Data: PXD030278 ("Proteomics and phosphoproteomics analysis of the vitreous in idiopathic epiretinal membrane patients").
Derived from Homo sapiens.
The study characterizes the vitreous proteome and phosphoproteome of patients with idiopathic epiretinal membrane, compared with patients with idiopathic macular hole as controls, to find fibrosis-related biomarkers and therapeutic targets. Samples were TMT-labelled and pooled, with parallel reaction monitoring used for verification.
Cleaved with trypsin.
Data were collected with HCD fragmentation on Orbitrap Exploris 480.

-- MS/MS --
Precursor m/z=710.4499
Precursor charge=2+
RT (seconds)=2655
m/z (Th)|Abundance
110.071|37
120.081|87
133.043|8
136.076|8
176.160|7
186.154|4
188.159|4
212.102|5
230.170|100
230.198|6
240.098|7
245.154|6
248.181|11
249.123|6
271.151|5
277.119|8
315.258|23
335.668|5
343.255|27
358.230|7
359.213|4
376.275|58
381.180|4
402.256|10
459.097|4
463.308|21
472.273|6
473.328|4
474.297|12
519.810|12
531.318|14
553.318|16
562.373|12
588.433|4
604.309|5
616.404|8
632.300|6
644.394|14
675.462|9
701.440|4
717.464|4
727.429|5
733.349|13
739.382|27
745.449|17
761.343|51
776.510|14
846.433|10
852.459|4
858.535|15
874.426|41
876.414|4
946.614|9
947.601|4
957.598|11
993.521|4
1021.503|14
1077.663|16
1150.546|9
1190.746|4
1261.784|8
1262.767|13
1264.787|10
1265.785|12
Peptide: [TMT6plex]-IMGITLVSK[TMT6plex] 90%
Calculated mass: 1418.8937 Da; Error: -5.9 ppm; Matched intensity: 42%; Cleavages seen: 8 of 8; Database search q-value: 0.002
Peak labels: {"y(1)": 376.275, "y(2)": 463.308, "y(3)": 562.373, "y(4)": 675.462, "y(5)": 776.510, "y(7)": 946.614, "y(8)": 1077.663, "b(1)": 343.255, "b(2)": 474.297, "b(3)": 531.318, "b(4)": 644.394, "b(5)": 745.449, "b(6)": 858.535, "b(7)": 957.598, "b(5)-H2O": 727.429, "a(1)": 315.258, "a(4)": 616.404, "precursor-H2O(2+)": 701.440, "cleaved tag": 230.170}